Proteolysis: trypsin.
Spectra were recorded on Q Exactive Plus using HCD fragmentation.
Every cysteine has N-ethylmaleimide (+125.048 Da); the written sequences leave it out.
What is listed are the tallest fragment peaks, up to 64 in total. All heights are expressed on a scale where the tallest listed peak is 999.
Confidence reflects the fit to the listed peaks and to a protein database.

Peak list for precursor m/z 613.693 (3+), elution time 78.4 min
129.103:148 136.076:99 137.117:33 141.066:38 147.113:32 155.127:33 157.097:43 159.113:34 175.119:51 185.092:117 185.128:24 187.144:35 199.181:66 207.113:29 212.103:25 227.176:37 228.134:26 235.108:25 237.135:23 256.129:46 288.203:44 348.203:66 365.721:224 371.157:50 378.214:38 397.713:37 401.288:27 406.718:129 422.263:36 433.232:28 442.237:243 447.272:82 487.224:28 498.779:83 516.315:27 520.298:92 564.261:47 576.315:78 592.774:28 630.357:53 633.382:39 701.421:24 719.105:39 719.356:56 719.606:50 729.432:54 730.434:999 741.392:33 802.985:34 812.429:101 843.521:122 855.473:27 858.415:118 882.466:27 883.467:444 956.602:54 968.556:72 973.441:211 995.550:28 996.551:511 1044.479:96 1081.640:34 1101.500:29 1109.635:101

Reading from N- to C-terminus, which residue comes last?
K = lysine.

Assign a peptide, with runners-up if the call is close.
YAAR(+10)PATAALIPLHVEK(+8)
Certainty: confident

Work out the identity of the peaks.
136.076 (Y immonium); 137.117 (y1-H2O); 155.127 (y1); 185.128 (int AL); 199.181 (int LI-CO); 207.113 (a2); 227.176 (int LI); 235.108 (b2); 237.135 (int HV); 348.203 (int PLH); 365.721 (y6^2); 397.713 (b8-H2O^2); 406.718 (b8^2); 422.263 (y7^2); 433.232 (b9-H2O^2); 442.237 (b9^2); 447.272 (int PLHV); 498.779 (b10^2); 520.298 (y4); 576.315 (int PLHVE); 633.382 (y5); 730.434 (y6); 741.392 (b7); 802.985 (y15^2); 812.429 (b8); 843.521 (y7); 855.473 (a9); 883.467 (b9); 956.602 (y8); 968.556 (a10); 996.551 (b10); 1081.640 (a11); 1109.635 (b11)